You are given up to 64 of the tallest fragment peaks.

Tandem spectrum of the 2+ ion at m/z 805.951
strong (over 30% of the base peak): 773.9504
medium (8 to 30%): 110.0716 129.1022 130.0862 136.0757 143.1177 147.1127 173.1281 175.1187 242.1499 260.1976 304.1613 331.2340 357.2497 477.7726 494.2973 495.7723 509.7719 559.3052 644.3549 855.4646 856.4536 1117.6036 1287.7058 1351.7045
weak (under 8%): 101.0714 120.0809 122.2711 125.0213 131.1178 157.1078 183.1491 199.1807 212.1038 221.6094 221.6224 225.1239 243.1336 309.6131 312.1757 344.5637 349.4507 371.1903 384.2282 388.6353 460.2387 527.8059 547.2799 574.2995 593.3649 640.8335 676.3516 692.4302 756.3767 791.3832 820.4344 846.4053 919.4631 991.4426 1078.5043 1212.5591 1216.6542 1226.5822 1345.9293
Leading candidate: RKTVTAM(ox)DVVYALK
Estimated confidence: high, 90%
Modifications: oxidation on M7; Theoretical neutral mass: 1609.8862 Da; Share of listed intensity explained: 52%; Bond coverage: 6 of 13; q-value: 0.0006; From protein: Histone H4 (H4C1, P62805); Location: 79-92; Measured neutral mass: 1609.887 Da; Order taken from the database: R1-D8
Interpreted peaks: 129.1022 y1-H2O | 130.0862 y1-NH3 | 136.0757 Imm-Y | 147.1127 y1 | 260.1976 y2 | 331.2340 y3 | 460.2387 b8++ | 494.2973 y4 | 509.7719 b9++ | 559.3052 b10++ | 593.3649 y5 | 640.8335 b11++ | 676.3516 b12++ | 692.4302 y6 | 773.9504 precursor-CH4SO++ | 855.4646 b8-CH4SO | 919.4631 b8 | 1117.6036 b10 | 1287.7058 b12-CH4SO | 1351.7045 b12

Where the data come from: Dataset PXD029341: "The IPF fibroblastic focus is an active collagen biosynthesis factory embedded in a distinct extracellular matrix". The origin of the sample is Homo sapiens. Enzyme: trypsin. The peptide ions were fragmented by HCD; the mass spectrometer was Q Exactive HF.